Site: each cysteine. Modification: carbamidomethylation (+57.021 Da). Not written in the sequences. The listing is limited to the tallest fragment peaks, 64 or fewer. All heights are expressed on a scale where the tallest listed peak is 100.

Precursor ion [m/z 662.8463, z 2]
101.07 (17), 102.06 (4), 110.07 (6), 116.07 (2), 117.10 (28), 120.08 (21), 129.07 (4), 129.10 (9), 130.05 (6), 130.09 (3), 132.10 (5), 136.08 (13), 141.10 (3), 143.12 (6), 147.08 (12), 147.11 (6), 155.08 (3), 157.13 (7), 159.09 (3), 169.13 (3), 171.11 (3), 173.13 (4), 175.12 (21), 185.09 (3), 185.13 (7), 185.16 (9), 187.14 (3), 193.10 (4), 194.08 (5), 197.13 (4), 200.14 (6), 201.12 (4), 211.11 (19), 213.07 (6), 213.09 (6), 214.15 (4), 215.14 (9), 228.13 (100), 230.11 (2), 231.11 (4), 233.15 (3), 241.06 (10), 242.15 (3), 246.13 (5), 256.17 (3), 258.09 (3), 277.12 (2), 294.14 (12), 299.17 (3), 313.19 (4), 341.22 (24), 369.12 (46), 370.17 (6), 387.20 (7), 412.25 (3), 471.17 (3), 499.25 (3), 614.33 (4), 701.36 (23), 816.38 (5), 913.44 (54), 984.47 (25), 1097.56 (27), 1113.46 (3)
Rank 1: VQIAPDSGGLPDR
P(correct): 0.99
PTMs: none | Chemical formula: C56H93N17O20 | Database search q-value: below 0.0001 | Protein's organism: Danio rerio | Neutral mass: 1323.678 Da
Fragment annotation:
175.12	y1
387.20	y3
614.33	y6
701.36	y7
816.38	y8
913.44	y9
984.47	y10
1097.56	y11
228.13	b2
341.22	b3
412.25	b4
370.17	y3-17
211.11	b2-17
200.14	a2
143.12	internal GL-28
157.13	internal IA-28
171.11	internal GL
185.09	internal PD-28
185.13	internal IA
213.09	internal PD
214.15	internal QI-28
242.15	internal QI
313.19	internal QIA
101.07	immonium Q

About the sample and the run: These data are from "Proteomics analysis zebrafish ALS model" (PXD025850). The sample was sourced from Danio rerio. Protease used: trypsin. Instrument used: Q Exactive.